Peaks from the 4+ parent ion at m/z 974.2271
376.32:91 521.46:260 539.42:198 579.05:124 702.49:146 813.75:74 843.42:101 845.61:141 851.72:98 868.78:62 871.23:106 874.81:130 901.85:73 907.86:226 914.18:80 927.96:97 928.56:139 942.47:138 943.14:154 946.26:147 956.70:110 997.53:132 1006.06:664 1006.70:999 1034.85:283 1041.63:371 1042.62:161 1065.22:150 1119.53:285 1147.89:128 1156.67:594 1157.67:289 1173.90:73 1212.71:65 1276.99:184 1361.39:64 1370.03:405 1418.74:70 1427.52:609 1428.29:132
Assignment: [+229.1629]-QLSQATAAATNHTTDNGVGPEEESVDPNQYYK[+229.1629]
Probability: 90%
Theoretical neutral mass: 3892.8757 Da
Mass error: +0.9 ppm
Intensity explained: 61%
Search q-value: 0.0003
Assignments:
y1	376.32
y6²⁺ or y2-H2O	521.46
y2	539.42
y7²⁺	579.05
y3	702.49
b14²⁺	813.75
b15²⁺	871.23
y13²⁺	914.18
b16²⁺	927.96
y14²⁺	942.47
b17²⁺	956.70
b18²⁺	1006.06
b19²⁺	1034.85
y6	1041.63
y6 iso1	1042.62
b21²⁺	1147.89
y7	1156.67
y7 iso1	1157.67
b23²⁺	1276.99
b25²⁺	1370.03
b26²⁺	1427.52

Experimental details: Sample source (organism): Homo sapiens. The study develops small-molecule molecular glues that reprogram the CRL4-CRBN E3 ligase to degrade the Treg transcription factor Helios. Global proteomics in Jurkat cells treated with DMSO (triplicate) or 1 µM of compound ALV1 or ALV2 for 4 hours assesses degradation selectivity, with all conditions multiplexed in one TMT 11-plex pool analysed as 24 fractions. Sample details: run type: fraction series; strain: Jurkat; material: cells; health: T-cell acute lymphoblastic leukemia cell line; time: 4 hours; tmt channels: vehicle (DMSO) x3, ALV1 1 µM, ALV2 1 µM; fraction: 13. For digestion, trypsin was used. The peptide ions were fragmented by CID; the mass spectrometer was Orbitrap Fusion Lumos. The fragment scans are low resolution (about ±0.5 m/z).